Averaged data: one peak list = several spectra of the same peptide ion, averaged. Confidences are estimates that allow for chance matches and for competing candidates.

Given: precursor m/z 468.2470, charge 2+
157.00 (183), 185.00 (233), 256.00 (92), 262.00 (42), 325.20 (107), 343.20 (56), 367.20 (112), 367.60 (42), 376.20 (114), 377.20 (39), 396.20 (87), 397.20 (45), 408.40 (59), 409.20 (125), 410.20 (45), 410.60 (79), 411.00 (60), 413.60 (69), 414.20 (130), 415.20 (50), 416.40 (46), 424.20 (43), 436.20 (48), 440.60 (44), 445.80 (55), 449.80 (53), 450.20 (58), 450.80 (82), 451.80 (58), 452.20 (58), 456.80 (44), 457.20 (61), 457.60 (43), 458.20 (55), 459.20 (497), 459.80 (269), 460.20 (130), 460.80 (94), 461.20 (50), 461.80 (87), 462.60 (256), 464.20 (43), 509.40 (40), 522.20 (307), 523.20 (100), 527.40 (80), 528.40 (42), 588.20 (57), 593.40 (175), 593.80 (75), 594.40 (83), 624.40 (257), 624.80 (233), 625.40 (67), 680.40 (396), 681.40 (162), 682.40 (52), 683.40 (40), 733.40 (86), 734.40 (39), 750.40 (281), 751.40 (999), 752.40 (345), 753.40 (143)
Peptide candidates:
1. ALASALM(ox)DK - 0.99
PTMs: oxidation on M7; Intensity explained: 55%; Bonds covered: 5 of 8
Assignments:
m/z 157.00: a2
m/z 185.00: b2
m/z 256.00: b3
m/z 325.20: b4-H2O
m/z 343.20: b4
m/z 376.20: y7²⁺
m/z 396.20: b5-H2O
m/z 409.20: y3
m/z 410.20: y3 13C
m/z 414.20: b5
m/z 415.20: b5 13C
m/z 459.20: p-H2O²⁺
m/z 509.40: b6-H2O
m/z 522.20: y4
m/z 523.20: y4 13C
m/z 527.40: b6
m/z 593.40: y5
m/z 680.40: y6
m/z 681.40: y6 13C
m/z 733.40: y7-H2O
m/z 751.40: y7
m/z 752.40: y7 13C

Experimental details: Taxon: Danio rerio. How were the ions fragmented? By CID. Fragment m/z values are accurate only to about 0.5.